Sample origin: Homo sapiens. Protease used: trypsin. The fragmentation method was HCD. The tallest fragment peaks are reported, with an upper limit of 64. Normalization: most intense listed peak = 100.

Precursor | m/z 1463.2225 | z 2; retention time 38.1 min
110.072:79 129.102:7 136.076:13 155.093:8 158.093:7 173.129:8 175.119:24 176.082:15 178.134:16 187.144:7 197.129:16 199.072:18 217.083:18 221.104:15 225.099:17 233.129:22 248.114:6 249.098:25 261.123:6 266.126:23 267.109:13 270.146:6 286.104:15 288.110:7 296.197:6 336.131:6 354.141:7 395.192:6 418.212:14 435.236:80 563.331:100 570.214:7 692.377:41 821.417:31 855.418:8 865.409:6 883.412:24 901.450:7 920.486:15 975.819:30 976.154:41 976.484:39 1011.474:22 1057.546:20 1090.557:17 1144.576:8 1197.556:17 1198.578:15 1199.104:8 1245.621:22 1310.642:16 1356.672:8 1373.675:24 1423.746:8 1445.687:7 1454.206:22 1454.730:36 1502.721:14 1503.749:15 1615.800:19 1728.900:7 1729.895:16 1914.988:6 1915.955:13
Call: LTVSESEHQWLLEQTSHVEEKPYR - 0.99
Formula: C129H197N35O43
Theoretical neutral mass: 2924.4305 Da
Intensity explained: 76%
Protein: Alpha/beta-tubulin-N-acetyltransferase 9 (NAT9, Q9BTE0)
Position in protein: 177-200
Species: Homo sapiens
Neutral mass: 2924.430 Da
Annotation:
- imm. H, 110.072
- imm. Y, 136.076
- y1-NH3, 158.093
- y1, 175.119
- a2, 187.144
- b2-H2O, 197.129
- internal SE-H2O, 199.072
- internal SE, 217.083
- internal SH, 225.099
- internal PY-CO, 233.129
- internal EH-H2O, 249.098
- internal PY, 261.123
- internal HQ, 266.126
- internal EH, 267.109
- b3-H2O, 296.197
- internal SEH-H2O, 336.131
- internal SEH, 354.141
- y3-NH3, 418.212
- y3, 435.236
- y4, 563.331
- y5, 692.377
- y6, 821.417
- a8, 855.418
- b8-H2O, 865.409
- b8, 883.412
- y7, 920.486
- b9, 1011.474
- y8, 1057.546
- y17^2+, 1090.557
- y9, 1144.576
- b10, 1197.556
- y19^2+, 1198.578
- y10, 1245.621
- b11, 1310.642
- y11-NH3, 1356.672
- y11, 1373.675
- b12, 1423.746
- p-H2O^2+, 1454.206
- p-NH3^2+, 1454.730
- y12, 1502.721
- y13, 1615.800
- y14, 1728.900
- y15, 1914.988